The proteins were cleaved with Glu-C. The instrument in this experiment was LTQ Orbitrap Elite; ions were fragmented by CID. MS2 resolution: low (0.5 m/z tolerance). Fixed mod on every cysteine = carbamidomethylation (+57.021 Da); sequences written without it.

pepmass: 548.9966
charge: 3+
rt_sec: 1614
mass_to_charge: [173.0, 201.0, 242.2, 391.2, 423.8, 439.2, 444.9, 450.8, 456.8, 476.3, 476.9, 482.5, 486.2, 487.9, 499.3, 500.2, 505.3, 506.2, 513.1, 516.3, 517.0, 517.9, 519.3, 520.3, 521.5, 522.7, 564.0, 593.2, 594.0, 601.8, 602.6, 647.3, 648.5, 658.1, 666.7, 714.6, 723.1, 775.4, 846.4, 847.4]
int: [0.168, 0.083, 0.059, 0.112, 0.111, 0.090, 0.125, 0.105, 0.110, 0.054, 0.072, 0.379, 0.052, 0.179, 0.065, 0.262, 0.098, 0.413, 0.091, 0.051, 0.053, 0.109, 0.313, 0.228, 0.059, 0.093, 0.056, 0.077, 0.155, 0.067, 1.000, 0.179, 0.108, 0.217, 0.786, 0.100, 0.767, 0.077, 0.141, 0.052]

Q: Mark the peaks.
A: 173.0 (a2), 201.0 (b2), 391.2 (y3), 423.8 (y7^2), 444.9 (y11^3), 482.5 (y12^3), 487.9 (y8^2), 500.2 (b9^2 or b13^3), 519.3 (y4), 564.0 (b10^2), 593.2 (y10-18^2), 602.6 (y10^2), 647.3 (y5), 666.7 (y11^2), 723.1 (y12^2), 775.4 (y6), 846.4 (y7), 847.4 (y7 isotope)

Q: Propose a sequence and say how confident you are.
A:
1. SLLKKTKAQKQSRE | 0.99